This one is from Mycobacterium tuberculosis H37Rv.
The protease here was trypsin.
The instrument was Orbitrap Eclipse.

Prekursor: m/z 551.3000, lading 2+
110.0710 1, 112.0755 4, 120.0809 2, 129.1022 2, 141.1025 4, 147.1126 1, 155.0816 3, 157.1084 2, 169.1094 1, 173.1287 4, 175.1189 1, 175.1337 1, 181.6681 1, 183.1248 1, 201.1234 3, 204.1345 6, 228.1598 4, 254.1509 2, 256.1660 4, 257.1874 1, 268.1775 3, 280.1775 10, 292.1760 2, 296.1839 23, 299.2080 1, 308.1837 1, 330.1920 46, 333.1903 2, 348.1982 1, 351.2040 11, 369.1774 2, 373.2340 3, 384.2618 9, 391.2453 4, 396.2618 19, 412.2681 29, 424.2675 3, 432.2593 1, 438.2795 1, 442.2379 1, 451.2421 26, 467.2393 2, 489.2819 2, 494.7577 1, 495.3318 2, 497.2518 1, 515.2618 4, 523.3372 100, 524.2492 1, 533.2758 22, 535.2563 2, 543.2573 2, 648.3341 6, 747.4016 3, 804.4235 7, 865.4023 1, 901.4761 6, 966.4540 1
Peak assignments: y1 175.1189 | y3 333.1903 | y4 432.2593 | y6 648.3341 | y7 747.4016 | y8 804.4235 | y9 901.4761 | y9++ 451.2421 | y10++ 494.7577 | b2 201.1234 | y1-H2O 157.1084 | y9-H2O++ 442.2379 | a2 173.1287
Candidate peptides:
#1 LSPGVDTVGTR, probability 0.99
Matched intensity: 16% | Cleavages seen: 8 of 10 | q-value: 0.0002 | Organism: Mycobacterium tuberculosis | Precursor neutral mass: 1100.585 Da